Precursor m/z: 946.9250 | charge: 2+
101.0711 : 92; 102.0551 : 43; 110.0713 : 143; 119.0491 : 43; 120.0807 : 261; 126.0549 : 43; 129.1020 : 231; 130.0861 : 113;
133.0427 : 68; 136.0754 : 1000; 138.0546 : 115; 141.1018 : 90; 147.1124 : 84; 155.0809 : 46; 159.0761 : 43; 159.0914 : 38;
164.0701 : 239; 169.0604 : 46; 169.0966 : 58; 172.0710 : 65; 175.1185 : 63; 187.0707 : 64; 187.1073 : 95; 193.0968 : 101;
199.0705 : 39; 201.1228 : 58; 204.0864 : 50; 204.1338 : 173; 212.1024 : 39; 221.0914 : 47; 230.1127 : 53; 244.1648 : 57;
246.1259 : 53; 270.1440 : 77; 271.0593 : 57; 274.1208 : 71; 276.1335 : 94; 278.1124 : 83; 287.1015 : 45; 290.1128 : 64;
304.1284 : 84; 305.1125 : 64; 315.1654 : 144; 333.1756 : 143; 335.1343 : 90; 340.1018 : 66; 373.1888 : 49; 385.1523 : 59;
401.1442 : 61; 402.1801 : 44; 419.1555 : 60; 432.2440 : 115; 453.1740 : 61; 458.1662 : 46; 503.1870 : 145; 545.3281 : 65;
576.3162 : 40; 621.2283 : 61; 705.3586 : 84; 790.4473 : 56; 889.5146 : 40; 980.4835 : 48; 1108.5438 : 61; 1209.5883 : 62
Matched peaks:
147.1124: y1
333.1756: y2
432.2440: y3
545.3281: y4
705.3586: y5
980.4835: y7
1108.5438: y9
1209.5883: y10
187.0707: b2
129.1020: y1-H2O
130.0861: y1-NH3
315.1654: y2-H2O
169.0604: b2-H2O
503.1870: b5-H2O
102.0551: a1
159.0761: a2
172.0710: internal NG
193.0968: internal GY-CO
212.1024: internal TGA-H2O
221.0914: internal GY
230.1127: internal TGA
246.1259: internal C[Carbamidomethyl]L-CO
274.1208: internal C[Carbamidomethyl]L
276.1335: internal FQ
278.1124: internal YN
335.1343: internal GYN
373.1888: internal C[Carbamidomethyl]LV
402.1801: internal QC[Carbamidomethyl]L
101.0711: immonium Q
120.0807: immonium F
133.0427: immonium C(cam)
136.0754: immonium Y
Top candidate: EGYNGYTGAFQC[Carbamidomethyl]LVE[Carbamidomethyl]K
Confidence: 0.70
Precursor neutral mass: 1891.835 Da

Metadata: Species sampled: Rattus norvegicus. Sample conditions: method: nanoLC-MS/MS, data-dependent acquisition, label-free. Proteolysis: trypsin.